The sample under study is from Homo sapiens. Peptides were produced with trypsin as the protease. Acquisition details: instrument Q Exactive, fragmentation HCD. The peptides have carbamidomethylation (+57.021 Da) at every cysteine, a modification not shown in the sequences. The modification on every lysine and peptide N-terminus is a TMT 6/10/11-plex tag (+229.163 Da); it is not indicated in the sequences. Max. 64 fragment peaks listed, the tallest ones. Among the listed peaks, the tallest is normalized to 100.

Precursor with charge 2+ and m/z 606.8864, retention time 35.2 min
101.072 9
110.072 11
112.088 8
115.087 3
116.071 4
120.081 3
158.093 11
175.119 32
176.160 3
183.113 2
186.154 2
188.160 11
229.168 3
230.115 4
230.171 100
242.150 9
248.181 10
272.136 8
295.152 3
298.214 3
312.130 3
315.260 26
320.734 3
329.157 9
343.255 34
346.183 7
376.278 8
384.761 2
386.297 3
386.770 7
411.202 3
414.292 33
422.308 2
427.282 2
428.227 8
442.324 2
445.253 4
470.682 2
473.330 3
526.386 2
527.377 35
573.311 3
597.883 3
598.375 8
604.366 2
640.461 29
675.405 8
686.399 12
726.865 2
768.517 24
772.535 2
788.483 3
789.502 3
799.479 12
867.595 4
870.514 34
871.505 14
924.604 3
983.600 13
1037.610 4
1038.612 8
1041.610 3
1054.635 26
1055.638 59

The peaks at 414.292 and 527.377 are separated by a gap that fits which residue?
The gap equals 113.085 and corresponds to leucine or isoleucine (L/I), which has a residue mass of 113.084.

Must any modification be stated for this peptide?
None to report.

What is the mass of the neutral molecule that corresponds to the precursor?
1211.758 Da, which is the difference m/z − 1.00728 multiplied by 2.

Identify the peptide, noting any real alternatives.
LAILQVGNR
Match confidence: 0.99

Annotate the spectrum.
175.119 y1
346.183 y3
445.253 y4
573.311 y5
686.399 y6
799.479 y7
870.514 y8
343.255 b1
414.292 b2
527.377 b3
640.461 b4
768.517 b5
867.595 b6
924.604 b7
158.093 y1-17
272.136 y2-17
329.157 y3-17
428.227 y4-17
315.260 a1
386.297 a2
597.883 precursor-18^2
598.375 precursor-17^2
242.150 internal LQ
298.214 internal AIL
101.072 imm(Q)
112.088 imm(R-17)
230.171 cleaved tag

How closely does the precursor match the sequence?
+2.4 ppm, based on a calculated m/z of 606.8849.

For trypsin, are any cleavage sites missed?
No missed cleavages.

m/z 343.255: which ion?
Ion b1 is the peak at m/z 343.255: the first residue (L), charge 1+.